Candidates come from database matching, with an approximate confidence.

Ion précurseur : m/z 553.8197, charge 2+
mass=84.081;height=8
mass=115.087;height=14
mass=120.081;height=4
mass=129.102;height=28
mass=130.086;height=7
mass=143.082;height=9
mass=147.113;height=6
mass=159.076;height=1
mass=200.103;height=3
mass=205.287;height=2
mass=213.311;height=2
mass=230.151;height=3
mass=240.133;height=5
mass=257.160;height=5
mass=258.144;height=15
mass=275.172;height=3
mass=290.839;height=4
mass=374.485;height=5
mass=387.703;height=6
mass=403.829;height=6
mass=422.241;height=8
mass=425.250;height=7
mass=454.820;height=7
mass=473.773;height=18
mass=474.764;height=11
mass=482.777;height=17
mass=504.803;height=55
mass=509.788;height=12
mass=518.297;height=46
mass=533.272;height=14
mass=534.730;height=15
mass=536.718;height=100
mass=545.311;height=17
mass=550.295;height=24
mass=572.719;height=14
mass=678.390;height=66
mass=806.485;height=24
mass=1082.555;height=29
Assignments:
84.08,Imm-K-NH3
115.09,a(2)
120.08,Imm-F
129.10,y(1)-H2O
130.09,y(1)-NH3
143.08,b(2)
147.11,y(1)
159.08,internal GT
200.10,b(3)
230.15,internal TK
257.16,y(2)-H2O
258.14,y(2)-NH3
275.17,y(2)
422.24,y(3)
473.77,y(8)-H2O^2
482.78,y(8)^2
509.79,y(9)-NH3^2
518.30,y(9)^2
533.27,y(4)-NH3
545.31,parent-NH3^2
550.30,y(4)
678.39,y(5)
806.49,y(6)
Putative IDs:
1. AAGTKKQFQK | secure
Elemental formula: C49H83N15O14
Calculated mass: 1105.6244 Da
Measured neutral mass: 1105.625 Da

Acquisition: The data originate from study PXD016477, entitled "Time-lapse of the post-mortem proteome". Sample origin: Mus musculus. Experimental condition: strain: CBB6F1; material: mandible (dentary); genotype: wild type; treatment: post-mortem at 21 °C; time: 24 h post-mortem. Enzyme used for proteolysis: trypsin. Instrument = Q Exactive.